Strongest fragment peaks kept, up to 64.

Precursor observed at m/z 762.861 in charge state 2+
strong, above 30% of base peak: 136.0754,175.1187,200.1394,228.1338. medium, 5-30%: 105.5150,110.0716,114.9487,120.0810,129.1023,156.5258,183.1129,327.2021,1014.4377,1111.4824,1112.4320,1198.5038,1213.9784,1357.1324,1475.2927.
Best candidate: NLVSPAYC(+57.02)TQESR
Confidence: strong, 90%
Could also be: n/a
Modifications: carbamidomethylation on C8
Bond coverage: 5 of 12
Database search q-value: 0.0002
Source protein: Gamma-taxilin (TXLNG, Q9NUQ3)
Species: Homo sapiens
Order not shown by the fragments: N1-L2, A6-S12
Peak identities: 136.0754 Y immonium; 175.1187 y1; 200.1394 a2; 228.1338 b2; 327.2021 b3; 1014.4377 y8; 1111.4824 y9; 1198.5038 y10

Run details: The sample was obtained from Homo sapiens. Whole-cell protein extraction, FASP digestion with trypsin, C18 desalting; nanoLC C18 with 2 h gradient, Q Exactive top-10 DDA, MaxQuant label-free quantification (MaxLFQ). The sample: strain: MO3.13 oligodendroglial cell line; material: cells; treatment: untreated control; medium: DMEM high glucose with 10% FBS. The peptides result from digestion with trypsin. Acquisition details: instrument Q Exactive, fragmentation HCD.